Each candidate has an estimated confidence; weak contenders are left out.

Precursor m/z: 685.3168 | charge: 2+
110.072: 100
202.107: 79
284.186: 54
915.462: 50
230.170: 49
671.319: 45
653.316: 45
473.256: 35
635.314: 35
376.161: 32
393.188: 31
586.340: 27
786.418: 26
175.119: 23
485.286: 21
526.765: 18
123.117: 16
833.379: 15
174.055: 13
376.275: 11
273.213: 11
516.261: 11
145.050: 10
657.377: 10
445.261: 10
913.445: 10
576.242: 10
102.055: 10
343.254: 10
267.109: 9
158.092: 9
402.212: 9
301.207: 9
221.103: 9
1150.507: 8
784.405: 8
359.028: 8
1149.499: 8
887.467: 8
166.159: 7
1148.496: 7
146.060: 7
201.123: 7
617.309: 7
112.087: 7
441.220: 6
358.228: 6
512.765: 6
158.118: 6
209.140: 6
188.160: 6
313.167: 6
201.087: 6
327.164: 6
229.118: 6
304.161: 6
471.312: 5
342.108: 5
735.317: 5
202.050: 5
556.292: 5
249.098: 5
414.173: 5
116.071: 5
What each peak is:
m/z 230.170: intact tag
m/z 671.319: b5-CH4SO
m/z 653.316: p-CH4SO^2
m/z 473.256: b3
m/z 635.314: y4
m/z 376.161: y2-NH3
m/z 393.188: y2
m/z 175.119: y1
m/z 833.379: y6-CH4SO
m/z 273.213: a1
m/z 445.261: a3
m/z 913.445: b7-CH4SO
m/z 102.055: immonium E
m/z 158.092: y1-NH3
m/z 301.207: b1
m/z 784.405: b6-CH4SO
m/z 617.309: y4-H2O
m/z 112.087: immonium R-NH3
m/z 358.228: b2
m/z 735.317: b5
m/z 556.292: b4-CH4SO
Top hit: [+229.1629]-AGDM[+15.9949]DLEW[+31.9898]R, probable
Chemical formula: C54[13C]4H89N14[15N]O21S; Precursor mass error: +0.6 ppm; Bonds covered: 6 of 8; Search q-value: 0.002; Source protein: Plexin-A1 (Plxna1, P70206); Residues: 1549-1557

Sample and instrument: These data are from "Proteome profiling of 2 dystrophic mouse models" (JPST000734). Sample source (organism): Mus musculus. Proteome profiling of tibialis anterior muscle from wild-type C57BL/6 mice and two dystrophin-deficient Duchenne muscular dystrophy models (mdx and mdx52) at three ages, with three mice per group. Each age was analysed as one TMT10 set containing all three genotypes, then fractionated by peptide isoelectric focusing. Recorded for this sample: strain: C57BL/6 background; material: tibialis anterior muscle; health: mixed: healthy and Duchenne muscular dystrophy models; time: 16 weeks of age; multiplexed genotypes: wild type, mdx, mdx52 (3 mice each); fraction: IEF fraction 15. The protein sample was treated with trypsin for digestion. Peptides were fragmented with HCD and the spectra were recorded on Q Exactive.